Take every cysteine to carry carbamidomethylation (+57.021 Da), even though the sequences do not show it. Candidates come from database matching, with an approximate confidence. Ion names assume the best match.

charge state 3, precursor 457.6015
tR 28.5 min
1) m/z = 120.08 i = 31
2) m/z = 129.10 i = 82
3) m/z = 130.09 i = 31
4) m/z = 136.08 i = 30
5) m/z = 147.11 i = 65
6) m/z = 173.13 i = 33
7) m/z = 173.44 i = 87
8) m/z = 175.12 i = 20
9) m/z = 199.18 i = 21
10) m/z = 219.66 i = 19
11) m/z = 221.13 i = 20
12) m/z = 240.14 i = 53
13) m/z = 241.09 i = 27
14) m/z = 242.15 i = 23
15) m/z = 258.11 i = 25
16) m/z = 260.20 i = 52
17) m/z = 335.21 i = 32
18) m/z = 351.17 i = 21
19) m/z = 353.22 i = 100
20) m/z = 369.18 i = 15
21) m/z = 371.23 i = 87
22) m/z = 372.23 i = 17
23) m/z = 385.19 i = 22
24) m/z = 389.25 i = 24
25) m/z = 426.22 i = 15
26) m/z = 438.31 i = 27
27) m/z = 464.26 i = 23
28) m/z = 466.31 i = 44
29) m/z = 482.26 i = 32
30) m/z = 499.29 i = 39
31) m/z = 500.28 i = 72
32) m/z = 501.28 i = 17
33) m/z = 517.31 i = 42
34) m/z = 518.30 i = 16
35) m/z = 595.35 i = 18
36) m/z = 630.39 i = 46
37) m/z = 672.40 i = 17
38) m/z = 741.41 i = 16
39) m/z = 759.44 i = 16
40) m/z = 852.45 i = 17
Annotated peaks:
  147.11 y(1) +K
  260.20 y(2) +L
  389.25 y(3) +E
  517.31 y(4) +Q
  630.39 y(5) +L
  759.44 y(6) +E
  741.41 b(6)
  129.10 y(1)-H2O
  130.09 y(1)-NH3
  499.29 y(4)-H2O
  500.28 y(4)-NH3
  240.14 b(2)-H2O
  353.22 b(3)-H2O
  466.31 b(4)-H2O
  595.35 b(5)-NH3
  242.15 IQ internal
  258.11 QE internal
Candidates: {"EKIIQELQELK": 0.99}
Modifications: none
Elemental formula: C61H107N15O20
Mass error: +0.7 ppm
Backbone bonds with an ion: 6 of 10
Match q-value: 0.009
Source protein: 8-amino-7-oxononanoate synthase (bioF, D5RDM5)
Species: Fusobacterium nucleatum

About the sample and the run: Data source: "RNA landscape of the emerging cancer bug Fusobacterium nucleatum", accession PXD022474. Source species: Fusobacterium nucleatum subsp. nucleatum ATCC 23726. Sample details: strain: ATCC 23726. Proteolysis: trypsin. Spectra were recorded on Orbitrap Fusion using HCD fragmentation.